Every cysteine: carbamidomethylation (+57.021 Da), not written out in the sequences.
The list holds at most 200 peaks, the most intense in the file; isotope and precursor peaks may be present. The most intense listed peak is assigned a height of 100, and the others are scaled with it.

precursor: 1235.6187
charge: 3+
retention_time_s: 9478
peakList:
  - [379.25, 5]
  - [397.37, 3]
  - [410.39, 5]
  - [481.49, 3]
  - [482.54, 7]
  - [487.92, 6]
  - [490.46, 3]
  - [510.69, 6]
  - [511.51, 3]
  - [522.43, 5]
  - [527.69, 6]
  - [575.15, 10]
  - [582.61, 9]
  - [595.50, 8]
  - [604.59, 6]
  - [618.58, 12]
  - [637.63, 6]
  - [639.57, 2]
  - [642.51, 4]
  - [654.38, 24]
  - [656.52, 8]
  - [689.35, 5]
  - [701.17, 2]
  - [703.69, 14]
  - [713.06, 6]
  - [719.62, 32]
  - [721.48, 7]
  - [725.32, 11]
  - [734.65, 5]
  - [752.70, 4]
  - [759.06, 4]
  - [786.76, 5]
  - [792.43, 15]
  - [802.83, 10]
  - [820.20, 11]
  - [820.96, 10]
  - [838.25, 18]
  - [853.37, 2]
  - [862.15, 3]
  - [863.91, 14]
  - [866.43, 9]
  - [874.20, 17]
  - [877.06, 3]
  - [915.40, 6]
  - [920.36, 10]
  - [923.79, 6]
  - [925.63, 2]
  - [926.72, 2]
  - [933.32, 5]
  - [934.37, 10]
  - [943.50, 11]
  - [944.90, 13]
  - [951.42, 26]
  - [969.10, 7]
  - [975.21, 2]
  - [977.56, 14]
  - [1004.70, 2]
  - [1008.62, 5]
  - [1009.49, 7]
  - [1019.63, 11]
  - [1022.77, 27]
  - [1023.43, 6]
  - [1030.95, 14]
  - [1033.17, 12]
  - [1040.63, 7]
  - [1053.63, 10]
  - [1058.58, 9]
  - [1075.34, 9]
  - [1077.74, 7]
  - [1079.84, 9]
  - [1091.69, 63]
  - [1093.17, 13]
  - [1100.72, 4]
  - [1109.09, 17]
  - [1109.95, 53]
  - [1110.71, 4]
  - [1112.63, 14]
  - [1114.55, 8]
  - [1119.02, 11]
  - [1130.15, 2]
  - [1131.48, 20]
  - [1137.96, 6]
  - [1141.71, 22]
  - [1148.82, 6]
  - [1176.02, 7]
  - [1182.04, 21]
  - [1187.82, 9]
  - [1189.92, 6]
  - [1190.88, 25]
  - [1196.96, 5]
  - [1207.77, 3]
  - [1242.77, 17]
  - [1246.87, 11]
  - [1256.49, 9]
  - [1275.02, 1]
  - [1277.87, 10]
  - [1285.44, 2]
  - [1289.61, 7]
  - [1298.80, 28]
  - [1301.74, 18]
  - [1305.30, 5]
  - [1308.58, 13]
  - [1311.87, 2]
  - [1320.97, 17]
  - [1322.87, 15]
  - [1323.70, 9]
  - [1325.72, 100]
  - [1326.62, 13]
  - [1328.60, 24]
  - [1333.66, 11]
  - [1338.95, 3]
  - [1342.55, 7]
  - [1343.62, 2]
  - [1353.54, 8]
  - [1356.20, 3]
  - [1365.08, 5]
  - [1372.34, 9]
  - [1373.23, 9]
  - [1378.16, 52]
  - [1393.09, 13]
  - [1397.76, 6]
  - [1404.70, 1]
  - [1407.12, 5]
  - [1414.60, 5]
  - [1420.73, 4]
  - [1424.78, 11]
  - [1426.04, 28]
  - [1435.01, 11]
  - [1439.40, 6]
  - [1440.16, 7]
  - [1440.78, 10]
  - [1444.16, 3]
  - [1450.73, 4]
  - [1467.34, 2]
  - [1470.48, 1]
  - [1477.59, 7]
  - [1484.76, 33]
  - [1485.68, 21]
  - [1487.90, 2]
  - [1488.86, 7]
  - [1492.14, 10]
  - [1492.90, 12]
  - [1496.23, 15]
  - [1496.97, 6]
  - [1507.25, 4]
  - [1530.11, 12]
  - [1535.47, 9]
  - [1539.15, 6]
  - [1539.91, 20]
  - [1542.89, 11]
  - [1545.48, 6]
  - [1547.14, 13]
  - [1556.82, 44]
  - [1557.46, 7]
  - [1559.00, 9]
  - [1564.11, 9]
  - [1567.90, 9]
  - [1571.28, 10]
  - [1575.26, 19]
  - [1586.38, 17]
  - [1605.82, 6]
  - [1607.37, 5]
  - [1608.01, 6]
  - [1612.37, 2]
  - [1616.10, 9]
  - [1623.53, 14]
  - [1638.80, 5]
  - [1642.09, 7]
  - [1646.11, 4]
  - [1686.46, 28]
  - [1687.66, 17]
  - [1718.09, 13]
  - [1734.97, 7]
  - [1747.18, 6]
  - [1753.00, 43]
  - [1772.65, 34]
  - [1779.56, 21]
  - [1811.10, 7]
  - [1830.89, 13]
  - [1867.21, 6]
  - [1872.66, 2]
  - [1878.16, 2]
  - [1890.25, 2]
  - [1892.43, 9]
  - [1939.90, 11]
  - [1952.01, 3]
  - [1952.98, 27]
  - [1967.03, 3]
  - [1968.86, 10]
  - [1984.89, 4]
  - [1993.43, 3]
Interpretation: GQEPPTDILKQDSFPVSLEQAVTDSAMTTQTLEK, secure, 99%
Modified residues: none
Formula: C159H258N40O59S
Organism: Bos taurus
Observed mass: 3703.834 Da
Stretches of unproven order: G1-D7, I8-K10, P15-A21, T23-D24, A26-T28, T31-K34
Matched peaks:
ion	m/z
y4	490.46
y5	618.58
y6	719.62
b7	725.32
y8 or b9	951.42
y9	1022.77
y20²⁺	1075.34
b10	1079.84
y10-H2O	1091.69
y10	1109.95
y21²⁺	1148.82
b22²⁺	1190.88
b11	1207.77
b24²⁺	1298.80
b12	1322.87
b12 M+1	1323.70
y12	1325.72
y12 M+1	1326.62
y25²⁺ or b26²⁺	1378.16
y13	1424.78
b28-H2O²⁺	1484.76
b29-H2O²⁺	1535.47
b14	1556.82
y15-H2O	1605.82
y16 or b16	1753.00
y18 or b18	1952.98

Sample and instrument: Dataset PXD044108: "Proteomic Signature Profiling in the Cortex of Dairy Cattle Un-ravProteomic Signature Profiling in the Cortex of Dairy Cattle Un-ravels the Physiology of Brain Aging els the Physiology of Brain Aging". Sample from Bos taurus. Conditions of this sample: material: brain cortex; health: healthy; treatment: aged (16-24 years). The protein sample was treated with trypsin for digestion. Peptides were fragmented with CID and the spectra were recorded on LTQ Orbitrap. Expect fragment mass errors of up to 0.5 m/z.